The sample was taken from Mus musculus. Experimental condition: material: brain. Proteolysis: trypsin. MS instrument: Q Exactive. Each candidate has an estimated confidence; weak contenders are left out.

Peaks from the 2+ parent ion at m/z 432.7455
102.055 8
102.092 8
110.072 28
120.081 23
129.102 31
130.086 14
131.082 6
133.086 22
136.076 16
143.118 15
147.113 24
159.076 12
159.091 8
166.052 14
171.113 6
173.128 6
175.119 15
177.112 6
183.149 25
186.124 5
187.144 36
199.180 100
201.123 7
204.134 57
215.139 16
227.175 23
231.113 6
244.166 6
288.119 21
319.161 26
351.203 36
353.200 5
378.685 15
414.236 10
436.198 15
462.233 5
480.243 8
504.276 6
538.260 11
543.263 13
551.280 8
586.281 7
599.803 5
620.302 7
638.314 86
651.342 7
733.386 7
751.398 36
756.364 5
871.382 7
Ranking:
- ILSAEFGK 99%
Modifications: none
Elemental formula: C40H65N9O12
Calculated mass: 863.4753 Da
Mass error: +1.4 ppm
Matched intensity: 60%
Bond coverage: 7 of 7
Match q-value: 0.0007
Protein: Spectrin beta chain, erythrocytic (Sptb, P15508)
Location: 543-550
Order not shown by the fragments: none
Fragment assignments:
- imm E, 102.055
- imm F, 120.081
- y1-18, 129.102
- y1-17, 130.086
- internal SA-28, 131.082
- y1, 147.113
- internal SA, 159.076
- internal LS-28, 173.128
- y2-18, 186.124
- a2, 199.180
- internal LS, 201.123
- y2, 204.134
- b2, 227.175
- internal SAE, 288.119
- y3, 351.203
- y4-18, 462.233
- y4, 480.243
- y5, 551.280
- y6-18, 620.302
- y6, 638.314
- y7-18, 733.386
- y7, 751.398